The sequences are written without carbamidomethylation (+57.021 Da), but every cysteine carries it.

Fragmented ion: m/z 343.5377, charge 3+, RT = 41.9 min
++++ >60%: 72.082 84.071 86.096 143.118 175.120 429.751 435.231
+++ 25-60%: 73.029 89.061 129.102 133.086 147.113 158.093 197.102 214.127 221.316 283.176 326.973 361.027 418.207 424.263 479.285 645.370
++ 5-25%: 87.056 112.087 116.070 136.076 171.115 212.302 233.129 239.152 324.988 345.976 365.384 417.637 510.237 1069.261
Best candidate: AVGRPIPYR, probability 99%
Mods: none
Error: -1.4 ppm
Explained intensity: 50%
Protein: UDP-glucose 4-epimerase (galE-1, A0A0H2UQY4)
Observed mass: 1027.591 Da
Labelled peaks:
72.082 Imm-V
86.096 Imm-L/I
112.087 Imm-R-NH3
136.076 Imm-Y
143.118 a2
158.093 y1-NH3
171.115 b2
175.120 y1
418.207 y3-NH3
429.751 y7(2+)
435.231 y3
479.285 y8(2+)
645.370 y5

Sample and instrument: The study's record names Streptococcus pneumoniae TIGR4 and Streptococcus pneumoniae D39. The sample: strain: TIGR4; genotype: wild type; material: cell lysate; extract: size-exclusion fractions 4-5, >10 kDa, SDS-PAGE band. Enzyme: trypsin. The instrument was Q Exactive HF.